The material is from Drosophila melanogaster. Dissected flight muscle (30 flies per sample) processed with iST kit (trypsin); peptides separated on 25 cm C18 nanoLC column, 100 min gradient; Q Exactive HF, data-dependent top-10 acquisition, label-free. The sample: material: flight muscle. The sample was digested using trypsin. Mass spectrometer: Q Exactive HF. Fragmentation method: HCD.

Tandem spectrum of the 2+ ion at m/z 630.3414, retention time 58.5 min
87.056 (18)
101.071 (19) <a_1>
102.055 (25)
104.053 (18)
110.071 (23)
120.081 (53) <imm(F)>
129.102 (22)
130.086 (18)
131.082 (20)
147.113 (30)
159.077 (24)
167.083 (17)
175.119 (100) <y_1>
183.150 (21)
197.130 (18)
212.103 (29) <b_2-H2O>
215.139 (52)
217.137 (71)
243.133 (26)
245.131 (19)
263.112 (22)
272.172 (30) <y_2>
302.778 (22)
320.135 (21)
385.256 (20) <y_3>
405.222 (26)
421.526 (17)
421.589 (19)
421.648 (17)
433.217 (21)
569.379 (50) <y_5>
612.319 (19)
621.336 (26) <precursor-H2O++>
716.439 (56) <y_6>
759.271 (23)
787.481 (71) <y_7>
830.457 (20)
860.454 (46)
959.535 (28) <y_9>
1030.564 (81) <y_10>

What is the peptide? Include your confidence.
QTAGDAFALLPR (prob. 99%)